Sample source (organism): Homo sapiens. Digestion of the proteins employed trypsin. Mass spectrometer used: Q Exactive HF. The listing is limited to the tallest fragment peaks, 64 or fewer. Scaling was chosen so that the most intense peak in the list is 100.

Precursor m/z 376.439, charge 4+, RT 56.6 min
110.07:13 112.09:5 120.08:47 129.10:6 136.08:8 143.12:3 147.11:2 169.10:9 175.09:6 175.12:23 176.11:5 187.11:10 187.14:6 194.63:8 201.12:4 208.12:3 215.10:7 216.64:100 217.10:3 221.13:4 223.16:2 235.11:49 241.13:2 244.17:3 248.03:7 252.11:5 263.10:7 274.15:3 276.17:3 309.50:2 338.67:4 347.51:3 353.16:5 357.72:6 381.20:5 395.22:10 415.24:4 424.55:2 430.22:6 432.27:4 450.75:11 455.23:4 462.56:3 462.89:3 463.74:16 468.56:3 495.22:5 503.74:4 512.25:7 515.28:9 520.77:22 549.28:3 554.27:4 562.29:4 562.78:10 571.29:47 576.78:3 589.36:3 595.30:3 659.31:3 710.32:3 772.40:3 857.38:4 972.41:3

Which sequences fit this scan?
1. VDFTNHLEDTRR 0.99

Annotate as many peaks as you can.
y1 (175.12) | y3 (432.27) | y3++ (216.64) | y4++ (274.15) | y5++ (338.67) | y6++ (395.22) | y7++ (463.74) | y7+++ (309.50) | y8++ (520.77) | y8+++ (347.51) | y9++ (571.29) | y9+++ (381.20) | y10+++ (430.22) | y11+++ (468.56) | b2 (215.10) | y3-NH3 (415.24) | y3-NH3++ (208.12) | y5-NH3 (659.31) | y6-NH3 (772.40) | y7-NH3++ (455.23) | y8-NH3++ (512.25) | y9-H2O++ (562.29) | y9-NH3++ (562.78) | a2 (187.11) | internal DF-CO (235.11) | internal NH (252.11) | internal DF (263.10) | internal TNH (353.16) | internal HLED (495.22) | Imm-H (110.07) | Imm-R-NH3 (112.09) | Imm-F (120.08)

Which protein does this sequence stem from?
Serpin B7 (SERPINB7, O75635), residues 129 to 140.

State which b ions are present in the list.
b2.

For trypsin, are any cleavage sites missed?
Yes: after R11 (1 in all).

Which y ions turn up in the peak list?
y1, y3, y4, y5, y6, y7, y8, y9, y10 and y11.